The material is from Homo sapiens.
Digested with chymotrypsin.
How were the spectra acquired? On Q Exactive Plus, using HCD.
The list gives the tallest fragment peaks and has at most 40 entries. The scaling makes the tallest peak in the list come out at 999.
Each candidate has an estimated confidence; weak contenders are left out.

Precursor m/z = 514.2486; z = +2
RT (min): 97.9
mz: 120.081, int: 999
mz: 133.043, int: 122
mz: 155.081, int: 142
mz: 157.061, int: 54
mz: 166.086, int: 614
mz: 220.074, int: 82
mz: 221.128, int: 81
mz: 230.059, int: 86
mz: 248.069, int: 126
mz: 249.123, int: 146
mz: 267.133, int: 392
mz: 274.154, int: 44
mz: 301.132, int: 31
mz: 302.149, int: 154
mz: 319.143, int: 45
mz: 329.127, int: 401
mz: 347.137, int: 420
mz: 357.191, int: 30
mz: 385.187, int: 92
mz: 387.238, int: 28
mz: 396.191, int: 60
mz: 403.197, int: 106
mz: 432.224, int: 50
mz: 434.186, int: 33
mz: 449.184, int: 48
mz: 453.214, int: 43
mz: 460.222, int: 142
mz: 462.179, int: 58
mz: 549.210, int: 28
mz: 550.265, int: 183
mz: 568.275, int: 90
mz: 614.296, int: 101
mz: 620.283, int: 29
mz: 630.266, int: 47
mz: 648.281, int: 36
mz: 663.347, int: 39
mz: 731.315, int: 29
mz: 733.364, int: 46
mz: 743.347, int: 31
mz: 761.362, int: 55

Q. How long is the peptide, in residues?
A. The peptide has 9 residues.

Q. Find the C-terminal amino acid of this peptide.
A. Phenylalanine, F.

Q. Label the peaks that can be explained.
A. 166.09 (y1 +F) | 267.13 (y2 +T) | 568.28 (y5 +PGF) | 248.07 (b2 +C[+57.0215]S) | 347.14 (b3 +V) | 460.22 (b4 +L) | 614.30 (b6 +PG) | 761.36 (b7 +F) | 249.12 (y2-H2O) | 396.19 (y3-H2O) | 453.21 (y4-H2O) | 550.27 (y5-H2O) | 663.35 (y6-H2O) | 230.06 (b2-H2O) | 329.13 (b3-H2O) | 743.35 (b7-H2O) | 133.04 (a1) | 220.07 (a2) | 319.14 (a3) | 432.22 (a4) | 733.36 (a7) | 155.08 (int. PG) | 302.15 (int. PGF) | 403.20 (int. PGFT) | 120.08 (immonium F)

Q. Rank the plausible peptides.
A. C[+57.0215]SVLPGFTF
Match confidence: 0.99

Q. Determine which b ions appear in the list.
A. b2, b3, b4, b6 and b7.

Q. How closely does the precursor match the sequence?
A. The calculated m/z comes out at 514.2495, for an error of -1.8 ppm.